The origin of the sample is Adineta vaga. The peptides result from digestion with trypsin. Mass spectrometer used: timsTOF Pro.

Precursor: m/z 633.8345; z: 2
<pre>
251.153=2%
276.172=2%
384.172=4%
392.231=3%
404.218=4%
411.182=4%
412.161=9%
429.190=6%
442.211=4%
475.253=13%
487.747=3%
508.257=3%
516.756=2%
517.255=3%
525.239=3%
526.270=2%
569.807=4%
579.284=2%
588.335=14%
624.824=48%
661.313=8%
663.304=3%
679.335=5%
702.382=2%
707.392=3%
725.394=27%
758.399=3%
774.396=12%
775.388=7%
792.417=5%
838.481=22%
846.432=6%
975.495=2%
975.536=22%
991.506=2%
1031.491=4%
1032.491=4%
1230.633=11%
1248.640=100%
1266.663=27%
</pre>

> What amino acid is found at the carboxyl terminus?
Lysine, i.e. K.

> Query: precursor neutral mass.
A neutral mass of 1265.654 Da follows from (m/z − 1.00728) × 2.

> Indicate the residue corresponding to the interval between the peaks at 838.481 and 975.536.
Here the gap is 137.055, a match for histidine (H) with its residue mass of 137.059.

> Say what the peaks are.
404.22 [y4]; 475.25 [y5]; 588.34 [y6]; 725.39 [y7]; 838.48 [y8]; 975.54 [y9]; 569.81 [y10(2+)]; 429.19 [b3]; 679.34 [b5]; 792.42 [b6]; 707.39 [y7-H2O]; 411.18 [b3-H2O]; 412.16 [b3-NH3]; 775.39 [b6-NH3]; 846.43 [b7-NH3]; 487.75 [b8-H2O(2+)]; 1032.49 [b9-NH3]; 516.76 [b9-NH3(2+)]; 624.82 [prec-H2O(2+)]; 1266.66 [prec]; 251.15 [internal HL]

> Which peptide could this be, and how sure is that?
QYHLHLAEGAK
Confidence: near certain

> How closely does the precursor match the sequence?
We calculate m/z 633.8331, so the error is +2.2 ppm.

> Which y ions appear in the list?
y4, y5, y6, y7, y8, y9 and y10.

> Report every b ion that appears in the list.
b3, b5 and b6.

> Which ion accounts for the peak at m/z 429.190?
Identity of m/z 429.190: b3 - the first 3 residues (QYH), charge 1+.